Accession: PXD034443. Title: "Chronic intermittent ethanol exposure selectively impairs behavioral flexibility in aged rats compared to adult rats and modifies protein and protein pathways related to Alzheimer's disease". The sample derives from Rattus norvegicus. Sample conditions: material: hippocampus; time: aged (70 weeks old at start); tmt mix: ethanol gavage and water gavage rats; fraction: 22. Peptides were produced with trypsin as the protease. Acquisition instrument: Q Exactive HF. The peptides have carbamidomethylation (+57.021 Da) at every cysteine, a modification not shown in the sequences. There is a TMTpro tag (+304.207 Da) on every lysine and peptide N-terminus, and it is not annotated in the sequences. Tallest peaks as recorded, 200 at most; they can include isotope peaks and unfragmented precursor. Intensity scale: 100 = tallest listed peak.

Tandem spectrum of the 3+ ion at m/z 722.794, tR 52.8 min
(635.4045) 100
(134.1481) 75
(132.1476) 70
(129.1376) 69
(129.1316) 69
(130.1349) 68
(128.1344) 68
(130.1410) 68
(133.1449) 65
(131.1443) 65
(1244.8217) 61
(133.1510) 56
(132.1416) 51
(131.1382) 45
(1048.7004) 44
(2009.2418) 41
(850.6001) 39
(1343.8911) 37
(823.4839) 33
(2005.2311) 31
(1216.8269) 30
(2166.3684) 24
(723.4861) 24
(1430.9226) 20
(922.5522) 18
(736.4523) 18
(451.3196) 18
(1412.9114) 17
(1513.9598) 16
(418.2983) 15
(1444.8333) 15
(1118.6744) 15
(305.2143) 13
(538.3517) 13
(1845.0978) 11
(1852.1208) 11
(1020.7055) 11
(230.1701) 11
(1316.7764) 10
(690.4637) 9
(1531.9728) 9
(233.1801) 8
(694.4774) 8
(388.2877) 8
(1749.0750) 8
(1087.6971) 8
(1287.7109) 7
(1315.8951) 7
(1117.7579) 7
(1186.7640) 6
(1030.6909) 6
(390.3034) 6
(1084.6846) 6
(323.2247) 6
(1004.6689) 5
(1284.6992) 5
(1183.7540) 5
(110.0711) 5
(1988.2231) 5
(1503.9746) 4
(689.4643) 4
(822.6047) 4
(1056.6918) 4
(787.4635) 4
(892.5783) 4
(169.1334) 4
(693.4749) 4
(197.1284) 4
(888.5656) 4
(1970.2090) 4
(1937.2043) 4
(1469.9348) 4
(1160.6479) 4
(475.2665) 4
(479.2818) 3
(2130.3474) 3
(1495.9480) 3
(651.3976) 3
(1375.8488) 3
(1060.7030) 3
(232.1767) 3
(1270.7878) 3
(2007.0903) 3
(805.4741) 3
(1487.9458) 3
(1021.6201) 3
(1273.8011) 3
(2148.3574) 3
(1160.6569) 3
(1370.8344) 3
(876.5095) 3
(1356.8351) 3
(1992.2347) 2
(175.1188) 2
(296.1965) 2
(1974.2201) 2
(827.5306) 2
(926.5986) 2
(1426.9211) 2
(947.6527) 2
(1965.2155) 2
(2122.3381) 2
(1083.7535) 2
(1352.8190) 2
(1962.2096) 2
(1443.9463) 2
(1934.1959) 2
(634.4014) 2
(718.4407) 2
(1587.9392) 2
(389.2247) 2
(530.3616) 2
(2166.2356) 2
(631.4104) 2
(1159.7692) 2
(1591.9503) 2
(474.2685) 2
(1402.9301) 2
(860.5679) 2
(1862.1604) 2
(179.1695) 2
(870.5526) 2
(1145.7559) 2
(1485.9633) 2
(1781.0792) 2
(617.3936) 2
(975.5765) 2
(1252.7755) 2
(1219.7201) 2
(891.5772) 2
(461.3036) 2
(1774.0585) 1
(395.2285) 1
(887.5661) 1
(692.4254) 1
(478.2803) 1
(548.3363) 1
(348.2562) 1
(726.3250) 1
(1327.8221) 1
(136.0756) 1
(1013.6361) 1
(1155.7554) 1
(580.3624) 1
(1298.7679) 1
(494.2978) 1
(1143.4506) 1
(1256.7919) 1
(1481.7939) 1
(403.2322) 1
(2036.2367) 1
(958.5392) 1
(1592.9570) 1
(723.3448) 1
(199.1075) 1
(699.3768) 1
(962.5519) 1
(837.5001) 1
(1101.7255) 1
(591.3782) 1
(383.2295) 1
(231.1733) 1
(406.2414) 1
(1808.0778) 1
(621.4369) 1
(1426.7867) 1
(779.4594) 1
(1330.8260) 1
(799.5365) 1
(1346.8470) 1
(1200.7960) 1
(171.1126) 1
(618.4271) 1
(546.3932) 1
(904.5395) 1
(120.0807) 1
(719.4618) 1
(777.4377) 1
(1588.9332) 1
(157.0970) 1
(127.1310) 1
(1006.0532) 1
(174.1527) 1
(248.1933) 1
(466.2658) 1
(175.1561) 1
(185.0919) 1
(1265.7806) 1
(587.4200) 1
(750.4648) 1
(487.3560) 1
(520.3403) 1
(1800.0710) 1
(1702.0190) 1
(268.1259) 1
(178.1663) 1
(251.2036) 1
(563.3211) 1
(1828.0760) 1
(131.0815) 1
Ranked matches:
1) IKPTPVVSTPSK, probability 99%
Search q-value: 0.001
Protein match: Nucleoprotein TPR (Tpr, F1MA98)
Protein positions: 1668-1679
Protein's organism: Rattus norvegicus
Measured neutral mass: 2165.360 Da
Marked peaks: 451.3196 is y1, 538.3517 is y2, 635.4045 is y3, 736.4523 is y4, 823.4839 is y5, 922.5522 is y6, 1021.6201 is y7, 1118.6744 is y8, 1219.7201 is y9, 1316.7764 is y10, 1749.0750 is y11, 418.2983 is b1, 850.6001 is b2, 947.6527 is b3, 1048.7004 is b4, 1145.7559 is b5, 1244.8217 is b6, 1343.8911 is b7, 1430.9226 is b8, 1531.9728 is b9, 520.3403 is y2-18, 617.3936 is y3-18, 718.4407 is y4-18, 805.4741 is y5-18, 904.5395 is y6-18, 1298.7679 is y10-18, 1030.6909 is b4-18, 1412.9114 is b8-18, 1513.9598 is b9-18, 390.3034 is a1, 822.6047 is a2, 1020.7055 is a4, 1117.7579 is a5, 1216.8269 is a6, 1315.8951 is a7, 1402.9301 is a8, 1503.9746 is a9, 2166.3684 is precursor, 157.0970 is int. PS-28, 169.1334 is int. PV-28, 171.1126 is int. PT-28, 185.0919 is int. PS, 197.1284 is int. PV, 199.1075 is int. PT, 296.1965 is int. PVV, 383.2295 is int. PVVS, 395.2285 is int. PTPV, 494.2978 is int. PTPVV, 530.3616 is int. KP, 631.4104 is int. KPT, 305.2143 is tag ion, 127.1310 is tag reporter, 128.1344 is tag reporter, 129.1316 is tag reporter, 129.1376 is tag reporter, 130.1349 is tag reporter, 130.1410 is tag reporter, 131.1382 is tag reporter, 131.1443 is tag reporter, 132.1416 is tag reporter, 132.1476 is tag reporter, 133.1449 is tag reporter, 133.1510 is tag reporter, 134.1481 is tag reporter